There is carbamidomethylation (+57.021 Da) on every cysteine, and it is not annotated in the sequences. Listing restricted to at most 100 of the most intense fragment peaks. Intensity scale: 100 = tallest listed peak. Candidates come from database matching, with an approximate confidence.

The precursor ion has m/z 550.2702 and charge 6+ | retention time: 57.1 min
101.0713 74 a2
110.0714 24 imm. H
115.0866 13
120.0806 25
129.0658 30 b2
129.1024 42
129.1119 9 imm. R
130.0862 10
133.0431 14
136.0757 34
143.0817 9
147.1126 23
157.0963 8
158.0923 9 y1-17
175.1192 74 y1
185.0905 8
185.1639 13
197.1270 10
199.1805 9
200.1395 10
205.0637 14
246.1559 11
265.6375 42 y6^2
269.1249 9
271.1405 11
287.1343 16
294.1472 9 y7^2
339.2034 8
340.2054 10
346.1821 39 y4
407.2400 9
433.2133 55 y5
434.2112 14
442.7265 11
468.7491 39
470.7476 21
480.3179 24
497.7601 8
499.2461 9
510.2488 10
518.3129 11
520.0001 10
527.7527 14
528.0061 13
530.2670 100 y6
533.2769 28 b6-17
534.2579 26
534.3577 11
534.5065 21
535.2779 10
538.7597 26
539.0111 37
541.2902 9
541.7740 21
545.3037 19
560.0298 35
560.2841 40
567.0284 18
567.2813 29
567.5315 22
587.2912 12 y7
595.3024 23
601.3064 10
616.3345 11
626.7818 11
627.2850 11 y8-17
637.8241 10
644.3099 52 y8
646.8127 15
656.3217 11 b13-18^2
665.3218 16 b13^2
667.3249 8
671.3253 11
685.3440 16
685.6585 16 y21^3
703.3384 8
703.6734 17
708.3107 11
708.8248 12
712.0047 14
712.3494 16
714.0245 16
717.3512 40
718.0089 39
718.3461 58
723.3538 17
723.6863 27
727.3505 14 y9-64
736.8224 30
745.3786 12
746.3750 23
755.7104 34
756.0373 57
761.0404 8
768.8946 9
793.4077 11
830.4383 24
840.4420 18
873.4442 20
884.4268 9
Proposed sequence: GAPPAREPELSHSGSERPEHTGLLM(ox)GGPSGGGR
Reliability: very likely, 90%
Other contenders: none close
PTMs: oxidation on M25
Formula: C136H218N46O48S
Monoisotopic mass: 3295.5752 Da
Mass error: +0.7 ppm
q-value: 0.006
From protein: Basal cell adhesion molecule (Bcam, Q9R069)

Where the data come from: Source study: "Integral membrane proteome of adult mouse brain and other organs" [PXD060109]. Sampled organism(s): Mus musculus. Recorded for this sample: genotype: wild type; material: bladder; extract: integral membrane fraction (carbonate-extracted); time: adult. Protease used: trypsin.